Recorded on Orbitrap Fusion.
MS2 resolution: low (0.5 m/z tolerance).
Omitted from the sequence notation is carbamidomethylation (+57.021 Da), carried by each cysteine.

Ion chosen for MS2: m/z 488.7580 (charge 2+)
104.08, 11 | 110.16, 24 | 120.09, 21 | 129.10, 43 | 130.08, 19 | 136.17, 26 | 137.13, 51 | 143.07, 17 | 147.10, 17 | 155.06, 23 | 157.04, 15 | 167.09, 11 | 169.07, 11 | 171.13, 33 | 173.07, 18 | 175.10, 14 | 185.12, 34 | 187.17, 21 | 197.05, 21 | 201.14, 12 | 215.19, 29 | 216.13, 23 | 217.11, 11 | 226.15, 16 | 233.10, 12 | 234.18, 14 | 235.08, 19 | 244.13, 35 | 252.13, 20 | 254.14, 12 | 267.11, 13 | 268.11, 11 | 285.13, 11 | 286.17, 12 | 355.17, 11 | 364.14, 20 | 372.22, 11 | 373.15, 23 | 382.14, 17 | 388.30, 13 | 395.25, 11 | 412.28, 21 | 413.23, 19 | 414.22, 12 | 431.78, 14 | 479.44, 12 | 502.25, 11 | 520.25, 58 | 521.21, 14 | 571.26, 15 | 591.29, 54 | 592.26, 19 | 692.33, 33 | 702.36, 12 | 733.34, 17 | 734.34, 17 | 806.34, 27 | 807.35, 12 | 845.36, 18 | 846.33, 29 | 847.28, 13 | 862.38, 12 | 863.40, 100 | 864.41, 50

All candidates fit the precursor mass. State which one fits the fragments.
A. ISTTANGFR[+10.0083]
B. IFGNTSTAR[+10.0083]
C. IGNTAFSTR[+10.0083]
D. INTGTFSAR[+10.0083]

IGNTAFSTR[+10.0083], choice C. b and y ions with a match: 6 for A, 3 for B, 11 for C and 4 for D.

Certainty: confident
Identified fragments: [(120.09, "immonium F"), (143.07, "a2"), (167.09, "y1-18"), (171.13, "b2"), (185.12, "y1"), (267.11, "b3-18"), (285.13, "b3"), (286.17, "y2"), (355.17, "y3-18"), (373.15, "y3"), (502.25, "y4-18"), (520.25, "y4"), (521.21, "y4 13C"), (591.29, "y5"), (592.26, "y5 13C"), (692.33, "y6"), (806.34, "y7"), (807.35, "y7 13C"), (845.36, "y8-18"), (846.33, "y8-17"), (847.28, "y8-17 13C"), (863.40, "y8"), (864.41, "y8 13C")]